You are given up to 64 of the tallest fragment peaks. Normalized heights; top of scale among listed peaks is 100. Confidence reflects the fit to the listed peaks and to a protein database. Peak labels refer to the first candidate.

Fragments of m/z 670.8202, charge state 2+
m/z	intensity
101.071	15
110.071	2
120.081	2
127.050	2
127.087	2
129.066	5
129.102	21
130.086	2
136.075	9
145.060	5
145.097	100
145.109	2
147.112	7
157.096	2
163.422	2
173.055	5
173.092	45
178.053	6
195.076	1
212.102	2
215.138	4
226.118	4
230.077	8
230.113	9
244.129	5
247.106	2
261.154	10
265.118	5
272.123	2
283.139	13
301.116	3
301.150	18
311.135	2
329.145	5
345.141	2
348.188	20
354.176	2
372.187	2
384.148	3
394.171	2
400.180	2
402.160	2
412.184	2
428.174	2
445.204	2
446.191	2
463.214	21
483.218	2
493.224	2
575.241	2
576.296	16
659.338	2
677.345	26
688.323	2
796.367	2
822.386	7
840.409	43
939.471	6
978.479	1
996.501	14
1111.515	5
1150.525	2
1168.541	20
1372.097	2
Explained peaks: 147.112 [y(1) +K] | 261.154 [y(2) +N] | 348.188 [y(3) +S] | 463.214 [y(4) +D] | 576.296 [y(5) +L] | 677.345 [y(6) +T] | 840.409 [y(7) +Y] | 939.471 [y(8) +V] | 996.501 [y(9) +G] | 1111.515 [y(10) +D] | 1168.541 [y(11) +G] | 173.092 [b(2) +TA] | 230.113 [b(3) +G] | 345.141 [b(4) +D] | 402.160 [b(5) +G] | 129.102 [y(1)-H2O] | 130.086 [y(1)-NH3] | 244.129 [y(2)-NH3] | 445.204 [y(4)-H2O] | 446.191 [y(4)-NH3] | 659.338 [y(6)-H2O] | 822.386 [y(7)-H2O] | 978.479 [y(9)-H2O] | 1150.525 [y(11)-H2O] | 212.102 [b(3)-H2O] | 384.148 [b(5)-H2O] | 483.218 [b(6)-H2O] | 145.097 [a(2)] | 101.071 [int(AG-CO)] | 129.066 [int(AG)] | 145.060 [int(GD-CO)] | 157.096 [int(GV)] | 173.055 [int(GD)] | 215.138 [int(TL)] | 230.077 [int(GDG)] | 247.106 [int(YT-H2O)] | 265.118 [int(YT)] | 272.123 [int(DGV)] | 301.116 [int(AGDG)] | 329.145 [int(GDGV)] | 136.075 [Y immonium]
Peptide: TAGDGVYTLDSNK
Confidence: 0.99
Modifications: none | Elemental formula: C56H89N15O23 | Monoisotopic mass: 1339.6256 Da | Error: +0.2 ppm | Share of listed intensity explained: 86% | Observed mass: 1339.626 Da

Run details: Derived from Sus scrofa domesticus. Conditions of this sample: strain: primary endometrial cells; material: extracellular vesicles from cell culture medium; medium: DMEM without fetal bovine serum. The digest was prepared with trypsin. Source instrument: Q Exactive.